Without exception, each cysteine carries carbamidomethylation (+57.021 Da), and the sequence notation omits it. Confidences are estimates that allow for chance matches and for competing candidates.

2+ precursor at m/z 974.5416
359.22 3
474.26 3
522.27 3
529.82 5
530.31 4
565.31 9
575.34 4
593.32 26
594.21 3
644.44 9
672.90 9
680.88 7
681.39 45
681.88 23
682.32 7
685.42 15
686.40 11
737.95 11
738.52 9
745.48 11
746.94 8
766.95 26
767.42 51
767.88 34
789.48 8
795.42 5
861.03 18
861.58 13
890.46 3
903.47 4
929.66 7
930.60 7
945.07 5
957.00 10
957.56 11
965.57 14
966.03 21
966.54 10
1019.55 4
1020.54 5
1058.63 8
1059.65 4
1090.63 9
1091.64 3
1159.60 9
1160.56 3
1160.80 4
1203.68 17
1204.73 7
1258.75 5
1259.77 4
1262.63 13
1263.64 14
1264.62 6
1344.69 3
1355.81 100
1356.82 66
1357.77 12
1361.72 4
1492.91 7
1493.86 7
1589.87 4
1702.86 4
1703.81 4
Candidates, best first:
- VQVEHPVTEAITGIDIVK (99%)
Mods: none
Theoretical neutral mass: 1947.0677 Da
Explained intensity: 58%
Organism: Acidithiobacillus caldus
Annotated peaks: 359.22 [y3 +IVK], 474.26 [y4 +D], 644.44 [y6 +GI], 745.48 [y7 +T], 929.66 [y9 +AI], 1058.63 [y10 +E], 529.82 [y10²⁺], 1159.60 [y11 +T], 1258.75 [y12 +V], 1355.81 [y13 +P], 1492.91 [y14 +H], 746.94 [y14²⁺], 861.03 [y16²⁺ +VE], 593.32 [b5], 789.48 [b7 +PV], 890.46 [b8 +T], 1019.55 [b9 +E], 1090.63 [b10 +A], 1203.68 [b11 +I], 1361.72 [b13 +TG], 681.39 [b13²⁺], 1589.87 [b15 +ID], 795.42 [b15²⁺], 1702.86 [b16 +I], 575.34 [b5-H2O], 1344.69 [b13-NH3], 565.31 [a5], 737.95 [b14²⁺ or y14-H2O²⁺], 965.57 [precursor-H2O²⁺], 594.21 [b5+i], 1059.65 [y10+i], 1091.64 [b10+i], 1160.56 [y11+i], 1204.73 [b11+i], 1259.77 [y12+i], 1356.82 [y13+i], 1493.86 [y14+i], 1703.81 [b16+i]

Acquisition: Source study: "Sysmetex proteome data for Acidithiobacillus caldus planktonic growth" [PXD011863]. The sample derives from Acidithiobacillus caldus. Proteolytic enzyme: trypsin. Which instrument? LTQ Orbitrap Elite. The fragment scans are low resolution (about ±0.5 m/z).